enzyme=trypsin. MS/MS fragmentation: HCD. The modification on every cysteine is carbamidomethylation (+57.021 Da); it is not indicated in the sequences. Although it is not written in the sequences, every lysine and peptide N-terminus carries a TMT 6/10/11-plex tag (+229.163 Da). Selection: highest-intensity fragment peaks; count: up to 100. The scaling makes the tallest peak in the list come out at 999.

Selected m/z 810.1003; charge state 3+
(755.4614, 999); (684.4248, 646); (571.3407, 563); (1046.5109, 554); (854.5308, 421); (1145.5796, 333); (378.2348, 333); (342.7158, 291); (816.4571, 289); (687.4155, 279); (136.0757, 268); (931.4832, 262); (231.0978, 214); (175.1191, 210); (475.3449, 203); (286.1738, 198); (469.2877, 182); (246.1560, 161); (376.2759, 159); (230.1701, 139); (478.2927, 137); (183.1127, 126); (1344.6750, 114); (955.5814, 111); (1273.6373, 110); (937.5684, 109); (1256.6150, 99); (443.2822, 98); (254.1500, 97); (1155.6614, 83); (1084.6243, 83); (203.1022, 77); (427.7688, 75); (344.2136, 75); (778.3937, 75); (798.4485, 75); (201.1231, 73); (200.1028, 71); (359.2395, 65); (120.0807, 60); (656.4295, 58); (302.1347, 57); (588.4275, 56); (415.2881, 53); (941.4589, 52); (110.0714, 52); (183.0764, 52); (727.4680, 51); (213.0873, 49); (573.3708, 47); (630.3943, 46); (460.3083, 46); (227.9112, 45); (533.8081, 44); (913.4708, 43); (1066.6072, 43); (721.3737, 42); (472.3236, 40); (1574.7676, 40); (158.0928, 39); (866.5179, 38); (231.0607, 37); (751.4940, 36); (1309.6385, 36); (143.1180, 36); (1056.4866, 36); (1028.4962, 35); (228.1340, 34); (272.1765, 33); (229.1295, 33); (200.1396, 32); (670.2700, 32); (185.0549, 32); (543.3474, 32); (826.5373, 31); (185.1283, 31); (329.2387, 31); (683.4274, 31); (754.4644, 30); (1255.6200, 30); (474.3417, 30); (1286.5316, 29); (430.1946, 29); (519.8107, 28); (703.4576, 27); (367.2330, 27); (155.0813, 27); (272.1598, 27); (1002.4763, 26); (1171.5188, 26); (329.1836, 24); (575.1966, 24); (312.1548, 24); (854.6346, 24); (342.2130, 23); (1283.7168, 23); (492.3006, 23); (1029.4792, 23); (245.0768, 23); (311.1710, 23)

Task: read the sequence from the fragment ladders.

The precursor is at m/z 810.1003, its charge is 3+, and its neutral mass is 2427.279 Da.

Here is the y series, read from the C-terminus and starting from water plus a proton (19.018):
y1 175.1191: +156.1013 = R
y2 246.1560: +71.0369 = A
y3 359.2395: +113.0835 = L/I
y4 472.3236: +113.0841 = L/I
y5 573.3708: +101.0472 = T
y6 630.3943: +57.0235 = G
y7 687.4155: +57.0212 = G
y8 816.4571: +129.0416 = E
y9 931.4832: +115.0261 = D
y10 1046.5109: +115.0277 = D
y11 1145.5796: +99.0687 = V
y12 1273.6373: +128.0577 = Q
y13 1344.6750: +71.0377 = A
y15 1574.7676: +230.0926 = possibly E + T, or M + V
MH+ exceeds the last y ion by 853.52, corresponding to unidentified residues

We read the b series from the N-terminus, starting from a proton (1.007):
b1 344.2136: +343.2063 = N with the terminal +229.16
b2 443.2822: +99.0686 = V
b3 571.3407: +128.0585 = Q
b4 684.4248: +113.0841 = L/I
b5 755.4614: +71.0366 = A
b6 854.5308: +99.0694 = V
b7 955.5814: +101.0506 = T
b8 1084.6243: +129.0429 = E
b9 1155.6614: +71.0371 = A
b10 1283.7168: +128.0554 = Q

The spectrum is assigned to NVQLAVTEAQVDDEGGTLIAR, calculated mass 2427.281 Da. Caveat: nothing in these steps tells L from I.

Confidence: 99%
Fragment assignments: {"y1": 175.1191, "y2": 246.1560, "y3": 359.2395, "y4": 472.3236, "y5": 573.3708, "y6": 630.3943, "y7": 687.4155, "y8": 816.4571, "y9": 931.4832, "y10": 1046.5109, "y11": 1145.5796, "y12": 1273.6373, "y13": 1344.6750, "y15": 1574.7676, "b1": 344.2136, "b2": 443.2822, "b3": 571.3407, "b4": 684.4248, "b5": 755.4614, "b6": 854.5308, "b7": 955.5814, "b8": 1084.6243, "b9": 1155.6614, "b10": 1283.7168, "y1-NH3": 158.0928, "y2-NH3": 229.1295, "y3-NH3": 342.2130, "y8-H2O": 798.4485, "y9-H2O": 913.4708, "y10-H2O": 1028.4962, "y10-NH3": 1029.4792, "y12-H2O": 1255.6200, "y12-NH3": 1256.6150, "b7-H2O": 937.5684, "b8-H2O": 1066.6072, "a2": 415.2881, "a3": 543.3474, "a4": 656.4295, "a5": 727.4680, "a6": 826.5373, "internal VT-H2O": 183.1127, "internal LA": 185.1283, "internal AQ": 200.1028, "internal VQ-CO": 200.1396, "internal VT": 201.1231, "internal TE-CO": 203.1022, "internal TE-H2O": 213.0873, "internal VQ": 228.1340, "internal DD": 231.0607, "internal TE": 231.0978, "internal DE": 245.0768, "internal AVT-H2O": 254.1500, "internal AVT": 272.1598, "internal TEA": 302.1347, "internal GGTL": 329.1836, "internal TEAQ": 430.1946, "cleaved tag": 230.1701}